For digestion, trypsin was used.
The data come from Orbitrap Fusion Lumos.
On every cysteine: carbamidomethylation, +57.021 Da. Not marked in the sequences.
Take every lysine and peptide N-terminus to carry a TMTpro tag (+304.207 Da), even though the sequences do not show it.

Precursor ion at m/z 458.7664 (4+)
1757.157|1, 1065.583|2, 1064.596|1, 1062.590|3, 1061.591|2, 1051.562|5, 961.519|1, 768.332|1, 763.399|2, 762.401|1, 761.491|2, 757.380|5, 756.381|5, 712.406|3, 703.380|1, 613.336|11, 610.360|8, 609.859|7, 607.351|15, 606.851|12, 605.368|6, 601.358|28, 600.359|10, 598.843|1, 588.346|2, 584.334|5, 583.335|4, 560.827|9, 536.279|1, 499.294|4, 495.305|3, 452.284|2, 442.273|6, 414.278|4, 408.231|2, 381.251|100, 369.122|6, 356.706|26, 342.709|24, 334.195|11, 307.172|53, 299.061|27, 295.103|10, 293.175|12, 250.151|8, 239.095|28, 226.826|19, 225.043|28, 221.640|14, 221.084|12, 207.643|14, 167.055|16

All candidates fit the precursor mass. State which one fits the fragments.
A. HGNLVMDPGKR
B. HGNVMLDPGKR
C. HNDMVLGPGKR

Answer: B
Number of matched b and y ions: 10 for A, 14 for B and 5 for C.

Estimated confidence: 99%
Labelled peaks:
761.491	y(4)
381.251	y(4) 2+
495.305	y(6) 2+ +LD
560.827	y(7) 2+ +M
610.360	y(8) 2+ +V
334.195	y(9) 4+ +N
442.273	b(1) +H
221.640	b(1) 2+
499.294	b(2) +G
250.151	b(2) 2+
613.336	b(3) +N
307.172	b(3) 2+
712.406	b(4) +V
356.706	b(4) 2+
536.279	b(7) 2+ +MLD
601.358	y(8)-H2O 2+
414.278	a(1)